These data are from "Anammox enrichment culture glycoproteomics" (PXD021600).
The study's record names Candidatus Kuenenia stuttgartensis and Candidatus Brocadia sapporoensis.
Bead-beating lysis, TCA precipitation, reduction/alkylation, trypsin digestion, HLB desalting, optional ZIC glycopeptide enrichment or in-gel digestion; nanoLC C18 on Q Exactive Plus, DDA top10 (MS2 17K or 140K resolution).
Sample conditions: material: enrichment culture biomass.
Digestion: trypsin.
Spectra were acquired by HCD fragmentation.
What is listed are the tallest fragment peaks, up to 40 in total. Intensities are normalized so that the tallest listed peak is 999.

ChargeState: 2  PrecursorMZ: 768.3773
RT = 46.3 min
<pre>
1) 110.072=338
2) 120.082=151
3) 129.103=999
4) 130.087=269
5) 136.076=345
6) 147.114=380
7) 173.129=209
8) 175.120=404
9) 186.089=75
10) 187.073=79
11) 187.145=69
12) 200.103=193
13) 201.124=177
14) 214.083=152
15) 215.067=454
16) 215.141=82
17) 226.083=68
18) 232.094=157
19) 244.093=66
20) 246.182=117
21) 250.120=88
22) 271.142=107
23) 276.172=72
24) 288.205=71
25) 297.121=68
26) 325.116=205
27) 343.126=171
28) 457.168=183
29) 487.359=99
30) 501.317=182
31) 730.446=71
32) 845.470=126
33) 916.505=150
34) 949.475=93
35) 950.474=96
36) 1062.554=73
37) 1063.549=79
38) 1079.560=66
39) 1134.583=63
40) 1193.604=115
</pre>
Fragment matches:
129.10	y1-H2O
215.07	b2
147.11	y1
136.08	Y immonium
130.09	y1-NH3
325.12	b3-H2O
200.10	internal AQ
457.17	b4
343.13	b3
916.51	y8
845.47	y7
246.18	y2
1193.60	y10
487.36	y4
187.07	a2
1063.55	y9-NH3 M+1
1062.55	y9-NH3
730.45	y6
1079.56	y9
244.09	internal DQ
Peptide: [Formyl]-DAQNYADQDKLVK (fairly confident, 85%)
Modifications: formylation on the N-terminus
Molecular formula: C65H102N18O25
Monoisotopic mass: 1534.7264 Da
Bond coverage: 9 of 12
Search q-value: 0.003
Species: Kuenenia stuttgartiensis
Precursor neutral mass: 1534.740 Da